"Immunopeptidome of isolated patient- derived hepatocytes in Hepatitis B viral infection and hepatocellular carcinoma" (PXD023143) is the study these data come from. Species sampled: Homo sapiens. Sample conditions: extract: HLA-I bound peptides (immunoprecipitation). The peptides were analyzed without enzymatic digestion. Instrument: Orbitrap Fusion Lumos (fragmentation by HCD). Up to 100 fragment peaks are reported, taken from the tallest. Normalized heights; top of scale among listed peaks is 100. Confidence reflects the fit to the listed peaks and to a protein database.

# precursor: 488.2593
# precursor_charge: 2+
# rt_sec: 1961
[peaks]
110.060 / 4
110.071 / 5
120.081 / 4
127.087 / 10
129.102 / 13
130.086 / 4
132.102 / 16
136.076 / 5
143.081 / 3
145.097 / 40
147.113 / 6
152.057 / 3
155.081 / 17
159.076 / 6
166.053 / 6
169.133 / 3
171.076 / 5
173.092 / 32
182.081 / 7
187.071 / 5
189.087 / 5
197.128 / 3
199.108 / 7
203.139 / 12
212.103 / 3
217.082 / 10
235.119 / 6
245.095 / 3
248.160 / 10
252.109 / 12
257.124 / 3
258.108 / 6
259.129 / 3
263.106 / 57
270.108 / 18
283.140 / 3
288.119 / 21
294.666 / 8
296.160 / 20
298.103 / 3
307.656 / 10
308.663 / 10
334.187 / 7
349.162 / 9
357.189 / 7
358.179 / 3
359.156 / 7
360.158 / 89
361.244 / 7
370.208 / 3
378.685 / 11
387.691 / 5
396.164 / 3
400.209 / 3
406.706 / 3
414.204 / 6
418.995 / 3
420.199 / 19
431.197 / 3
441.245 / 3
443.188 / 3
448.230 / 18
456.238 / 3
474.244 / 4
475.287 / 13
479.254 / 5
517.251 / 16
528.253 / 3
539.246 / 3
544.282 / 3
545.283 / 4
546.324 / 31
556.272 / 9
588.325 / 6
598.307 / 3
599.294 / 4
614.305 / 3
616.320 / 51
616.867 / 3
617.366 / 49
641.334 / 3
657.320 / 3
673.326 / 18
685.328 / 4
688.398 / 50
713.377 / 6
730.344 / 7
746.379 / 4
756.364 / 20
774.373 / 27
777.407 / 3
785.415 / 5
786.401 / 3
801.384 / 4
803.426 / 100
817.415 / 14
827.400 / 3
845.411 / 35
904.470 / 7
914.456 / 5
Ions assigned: [(803.43, "y8"), (688.40, "y7"), (617.37, "y6"), (145.10, "a2"), (173.09, "b2"), (546.32, "y5"), (288.12, "b3"), (270.11, "b3-H2O"), (155.08, "b2-H2O"), (129.10, "y1-H2O"), (475.29, "y4"), (248.16, "y2"), (904.47, "y9"), (361.24, "y3"), (359.16, "b4"), (258.11, "int(DAA)"), (147.11, "y1"), (785.42, "y8-H2O"), (479.25, "p-H2O(2+)"), (130.09, "y1-NH3"), (257.12, "int(AAN)"), (786.40, "y8-NH3"), (370.21, "int(AANL)")]
First choice: ATDAAANLTK - confident, 99%
Mods: none | Elemental formula: C40H70N12O16 | Error: +0.8 ppm | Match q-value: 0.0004 | Protein: NAD(P) transhydrogenase, mitochondrial (NNT, Q13423) | Organism: Homo sapiens | Precursor neutral mass: 974.504 Da | Order not shown by the fragments: none
Likely interfering peptide: VPHNPAPPM(ox)/2 at m/z 488.24, with y1 166.05, b2 197.13, y2 263.11, b3 334.19, y3 360.16, y4 431.20, b4 448.23, y5 528.25, b5 545.28, b6 616.32, b7 713.38